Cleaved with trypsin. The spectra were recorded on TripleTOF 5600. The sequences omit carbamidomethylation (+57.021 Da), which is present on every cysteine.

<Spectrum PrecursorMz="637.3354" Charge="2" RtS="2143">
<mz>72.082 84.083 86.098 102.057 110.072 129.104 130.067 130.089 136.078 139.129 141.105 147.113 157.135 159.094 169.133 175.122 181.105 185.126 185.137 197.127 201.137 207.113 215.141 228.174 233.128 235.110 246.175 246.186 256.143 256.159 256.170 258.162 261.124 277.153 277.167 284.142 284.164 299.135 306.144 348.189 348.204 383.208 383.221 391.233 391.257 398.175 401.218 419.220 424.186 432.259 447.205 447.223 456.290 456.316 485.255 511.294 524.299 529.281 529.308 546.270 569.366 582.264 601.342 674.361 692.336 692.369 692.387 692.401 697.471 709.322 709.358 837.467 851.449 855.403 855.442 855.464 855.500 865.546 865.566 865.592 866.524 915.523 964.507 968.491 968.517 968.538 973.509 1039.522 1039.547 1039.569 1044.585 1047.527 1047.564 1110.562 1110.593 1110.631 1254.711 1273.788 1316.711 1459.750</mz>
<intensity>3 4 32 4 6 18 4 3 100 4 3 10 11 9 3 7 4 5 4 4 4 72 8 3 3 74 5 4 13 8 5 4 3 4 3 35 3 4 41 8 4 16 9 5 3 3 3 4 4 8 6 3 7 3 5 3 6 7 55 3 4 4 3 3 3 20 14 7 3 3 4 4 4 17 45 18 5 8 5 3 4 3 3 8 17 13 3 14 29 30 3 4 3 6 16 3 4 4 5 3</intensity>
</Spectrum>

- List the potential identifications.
    YAALYYPWVK (99%)

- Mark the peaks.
  72.082: imm V
86.098: imm L/I
136.078: imm Y
147.113: y1
157.135: internal AL-28
159.094: imm W
185.126: internal AL
207.113: a2
233.128: internal YP-28
235.110: b2
246.186: y2
261.124: internal YP
277.153: internal LY
306.144: b3
348.189: internal ALY
383.208: internal PWV
401.218: b4-18
424.186: internal YYP
432.259: y3
447.205: internal YPW
529.308: y4
546.270: internal YPWV
692.369: y5
855.442: y6
968.517: y7
1039.569: y8
1110.593: y9

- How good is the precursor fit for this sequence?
  Theoretical m/z 637.3344; mass error +1.5 ppm.

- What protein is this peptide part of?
  Phage tail sheath protein FI (SGL43_00351, A0ABM9GPQ4), residues 304 to 313 (shared; other genes: 1).